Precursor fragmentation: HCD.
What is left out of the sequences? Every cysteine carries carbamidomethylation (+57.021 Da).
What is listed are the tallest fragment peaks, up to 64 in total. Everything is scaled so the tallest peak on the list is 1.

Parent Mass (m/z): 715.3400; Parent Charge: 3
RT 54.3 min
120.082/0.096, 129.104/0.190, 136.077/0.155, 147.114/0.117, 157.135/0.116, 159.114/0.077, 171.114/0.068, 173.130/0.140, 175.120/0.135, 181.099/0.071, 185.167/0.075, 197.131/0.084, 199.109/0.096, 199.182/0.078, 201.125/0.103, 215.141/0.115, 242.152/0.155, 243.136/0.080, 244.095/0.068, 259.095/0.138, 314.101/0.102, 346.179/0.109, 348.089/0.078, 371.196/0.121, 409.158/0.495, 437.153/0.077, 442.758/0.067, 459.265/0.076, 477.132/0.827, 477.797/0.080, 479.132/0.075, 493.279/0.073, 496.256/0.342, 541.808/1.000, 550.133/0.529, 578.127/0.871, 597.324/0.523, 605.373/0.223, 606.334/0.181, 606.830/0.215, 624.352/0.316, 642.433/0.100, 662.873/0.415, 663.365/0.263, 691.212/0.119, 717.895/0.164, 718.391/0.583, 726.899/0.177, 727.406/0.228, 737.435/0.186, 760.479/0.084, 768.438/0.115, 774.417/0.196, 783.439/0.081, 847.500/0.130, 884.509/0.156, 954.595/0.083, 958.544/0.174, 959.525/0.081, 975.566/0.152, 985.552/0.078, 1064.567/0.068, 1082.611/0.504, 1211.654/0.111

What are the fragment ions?
- 175.120: y1 +R
- 496.256: y4 +GYT
- 624.352: y5 +K
- 737.435: y6 +I
- 884.509: y7 +F
- 442.758: y7++
- 985.552: y8 +T
- 493.279: y8++
- 1082.611: y9 +P
- 541.808: y9++
- 1211.654: y10 +E
- 606.334: y10++
- 662.873: y11++ +L
- 726.899: y12++ +Q
- 783.439: y13++ +I
- 597.324: y10-H2O++
- 717.895: y12-H2O++
- 718.391: y12-NH3++
- 171.114: int PT-CO
- 181.099: int PT-H2O
- 199.109: int PT
- 215.141: int LE-CO
- 242.152: int IQ
- 243.136: int LE
- 259.095: int EE
- 346.179: int PTF
- 371.196: int QLE
- 459.265: int PTFI
- 120.082: Imm-F
- 136.077: Imm-Y
- 727.406: y12++ isotope

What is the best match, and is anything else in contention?
CEECIQLEPTFIKGYTR [strong]

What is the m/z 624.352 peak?
It is y5 at m/z 624.352: the last 5 residues (KGYTR), charge 1+.

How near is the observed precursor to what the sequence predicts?
Computed m/z 715.3432, giving -4.5 ppm error.

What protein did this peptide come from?
Stress-induced-phosphoprotein 1 (STIP1, P31948), residues 417 to 433.

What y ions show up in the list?
y1, y4, y5, y6, y7, y8, y9, y10, y11, y12 and y13.